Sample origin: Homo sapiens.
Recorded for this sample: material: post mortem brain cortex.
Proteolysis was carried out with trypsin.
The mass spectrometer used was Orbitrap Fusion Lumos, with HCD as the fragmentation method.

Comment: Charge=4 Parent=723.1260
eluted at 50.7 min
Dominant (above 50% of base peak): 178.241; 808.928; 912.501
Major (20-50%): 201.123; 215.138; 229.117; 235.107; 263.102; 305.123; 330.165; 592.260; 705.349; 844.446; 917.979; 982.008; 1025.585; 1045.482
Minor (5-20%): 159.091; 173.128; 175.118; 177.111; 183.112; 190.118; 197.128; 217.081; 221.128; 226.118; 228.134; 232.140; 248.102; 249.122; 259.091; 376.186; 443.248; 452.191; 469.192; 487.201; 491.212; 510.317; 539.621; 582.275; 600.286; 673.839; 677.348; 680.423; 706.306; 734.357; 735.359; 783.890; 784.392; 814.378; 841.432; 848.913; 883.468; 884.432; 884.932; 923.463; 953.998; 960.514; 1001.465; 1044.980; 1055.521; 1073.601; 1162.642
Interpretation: EVEEIVDIGAFAPEDIHIPQIYVHR
P(correct): 0.99
Runners-up: none
Elemental formula: C132H201N33O40
Calculated monoisotopic mass: 2888.4709 Da
Error: +1.4 ppm
Backbone bonds with an ion: 12 of 24
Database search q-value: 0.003
From protein: Succinyl-CoA:3-ketoacid coenzyme A transferase 1, mitochondrial (OXCT1, P55809)
Organism: Homo sapiens
Cleavage: one end was not made by the enzyme
Fragment ions: y1 at 175.118; a2 at 201.123; b2 at 229.117; a3 at 330.165; b4-H2O at 469.192; b4 at 487.201; y13(3+) at 539.621; b5-H2O at 582.275; b5 at 600.286; PEDIHI internal at 705.349; y13(2+) at 808.928; b7 at 814.378; y14(2+) at 844.446; y7 at 912.501; y15(2+) at 917.979; y17(2+) at 982.008; y8 at 1025.585; b10 at 1055.521; y9 at 1162.642